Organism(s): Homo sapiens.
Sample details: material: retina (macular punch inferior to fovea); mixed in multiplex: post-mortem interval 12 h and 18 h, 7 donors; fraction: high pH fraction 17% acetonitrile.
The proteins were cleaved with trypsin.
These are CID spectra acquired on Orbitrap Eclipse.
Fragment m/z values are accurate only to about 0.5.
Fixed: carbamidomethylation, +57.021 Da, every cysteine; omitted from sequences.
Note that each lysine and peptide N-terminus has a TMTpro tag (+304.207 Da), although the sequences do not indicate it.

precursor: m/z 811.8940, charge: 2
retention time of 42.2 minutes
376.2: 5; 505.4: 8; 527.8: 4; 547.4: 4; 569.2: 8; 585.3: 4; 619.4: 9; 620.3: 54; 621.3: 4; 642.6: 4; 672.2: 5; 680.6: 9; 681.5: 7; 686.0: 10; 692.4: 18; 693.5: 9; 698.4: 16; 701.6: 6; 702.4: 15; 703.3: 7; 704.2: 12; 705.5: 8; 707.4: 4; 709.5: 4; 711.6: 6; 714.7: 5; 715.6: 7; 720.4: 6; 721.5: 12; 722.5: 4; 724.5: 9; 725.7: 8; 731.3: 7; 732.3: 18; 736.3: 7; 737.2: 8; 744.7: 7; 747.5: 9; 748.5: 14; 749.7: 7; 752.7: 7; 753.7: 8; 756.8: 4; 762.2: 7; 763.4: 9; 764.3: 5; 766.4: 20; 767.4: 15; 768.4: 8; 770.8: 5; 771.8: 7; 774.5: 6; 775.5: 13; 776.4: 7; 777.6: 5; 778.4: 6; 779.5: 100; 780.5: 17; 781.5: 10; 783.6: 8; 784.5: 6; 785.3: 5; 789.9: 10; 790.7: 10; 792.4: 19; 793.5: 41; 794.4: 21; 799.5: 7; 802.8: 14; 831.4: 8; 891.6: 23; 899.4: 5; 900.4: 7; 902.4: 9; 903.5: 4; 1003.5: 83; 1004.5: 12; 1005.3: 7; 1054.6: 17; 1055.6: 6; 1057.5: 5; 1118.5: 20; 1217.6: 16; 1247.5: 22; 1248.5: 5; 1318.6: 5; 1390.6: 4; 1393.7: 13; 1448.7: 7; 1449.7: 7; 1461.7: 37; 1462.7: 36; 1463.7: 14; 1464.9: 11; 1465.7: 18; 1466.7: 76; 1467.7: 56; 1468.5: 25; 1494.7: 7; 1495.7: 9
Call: AEDTAVYYCAR (0.99)
Observed mass: 1621.773 Da | Order not shown by the fragments: C9-A10
Annotated peaks:
376.2	b1
505.4	b2
569.2	y4
620.3	b3
621.3	b3 isotope
721.5	b4
722.5	b4 isotope
732.3	y5
774.5	b5-H2O
792.4	b5
802.8	parent-H2O 2+
831.4	y6
891.6	b6
902.4	y7
903.5	y7 isotope
1003.5	y8
1004.5	y8 isotope
1054.6	b7
1055.6	b7 isotope
1118.5	y9
1217.6	b8
1247.5	y10
1248.5	y10 isotope
1448.7	b10
1449.7	b10 isotope